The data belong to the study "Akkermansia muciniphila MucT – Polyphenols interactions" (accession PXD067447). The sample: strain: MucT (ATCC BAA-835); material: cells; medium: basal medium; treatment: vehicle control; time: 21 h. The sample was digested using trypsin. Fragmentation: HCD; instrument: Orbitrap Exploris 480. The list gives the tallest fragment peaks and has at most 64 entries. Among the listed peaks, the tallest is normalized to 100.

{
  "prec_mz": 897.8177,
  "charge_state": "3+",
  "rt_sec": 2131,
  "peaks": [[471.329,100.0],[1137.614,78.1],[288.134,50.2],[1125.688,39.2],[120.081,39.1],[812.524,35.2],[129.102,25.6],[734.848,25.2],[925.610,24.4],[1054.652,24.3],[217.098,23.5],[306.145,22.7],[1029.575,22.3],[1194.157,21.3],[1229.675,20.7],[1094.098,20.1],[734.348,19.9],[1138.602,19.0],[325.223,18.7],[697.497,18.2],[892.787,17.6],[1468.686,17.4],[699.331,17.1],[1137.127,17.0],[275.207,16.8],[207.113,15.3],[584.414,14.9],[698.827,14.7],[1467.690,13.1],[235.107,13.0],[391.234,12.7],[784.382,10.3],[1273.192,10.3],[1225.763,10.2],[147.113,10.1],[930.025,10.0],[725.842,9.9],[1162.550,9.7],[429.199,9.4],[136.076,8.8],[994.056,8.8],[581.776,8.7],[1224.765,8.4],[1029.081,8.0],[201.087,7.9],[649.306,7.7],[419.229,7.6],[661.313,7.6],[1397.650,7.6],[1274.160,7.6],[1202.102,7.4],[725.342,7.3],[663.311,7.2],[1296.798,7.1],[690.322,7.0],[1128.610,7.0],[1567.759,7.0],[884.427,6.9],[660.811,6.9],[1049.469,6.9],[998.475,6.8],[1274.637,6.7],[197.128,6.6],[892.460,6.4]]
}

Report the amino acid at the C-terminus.
Lysine, K.

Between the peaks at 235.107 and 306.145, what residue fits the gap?
The gap is 71.038, which matches alanine (A), residue mass 71.037.

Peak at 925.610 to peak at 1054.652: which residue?
Observed 129.042, residue mass 129.043, matched to glutamate (E).

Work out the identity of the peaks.
- immonium F, 120.081
- y1-18, 129.102
- immonium Y, 136.076
- y1, 147.113
- internal-PV, 197.128
- internal-EA, 201.087
- a2, 207.113
- b2-18, 217.098
- b2, 235.107
- y2, 275.207
- b3-18, 288.134
- b3, 306.145
- internal-PVK, 325.223
- a4, 391.234
- b4, 419.229
- internal-AELD, 429.199
- y4, 471.329
- b11(2+), 581.776
- y5, 584.414
- b12(2+), 663.311
- b13-17(2+), 690.322
- y6, 697.497
- b13(2+), 698.827
- b13(2+) M+1, 699.331
- b14-18(2+), 725.342
- b14-17(2+), 725.842
- b14(2+), 734.348
- b14(2+) M+1, 734.848
- y7, 812.524
- y8, 925.610
- y19(2+), 1029.081
- y9, 1054.652
- y10, 1125.688
- y21-17(2+), 1128.610
- b11, 1162.550
- y11, 1224.765
- y11 M+1, 1225.763
- b14, 1467.690
- b14 M+1, 1468.686

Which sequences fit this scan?
FSALSEAQGRDYAAVAELDIIPVKK
Match probability: 99%
Lower-ranked matches: nothing close

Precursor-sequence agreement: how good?
The error is +1.2 ppm, given a calculated m/z of 897.8166.

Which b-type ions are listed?
b2, b3, b4, b11, b12, b13 and b14.

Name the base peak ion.
m/z 471.329 is assigned as y4, that is, the last 4 residues (PVKK), charge 1+.

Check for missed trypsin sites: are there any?
Count: 2. Location: after R10 and K24.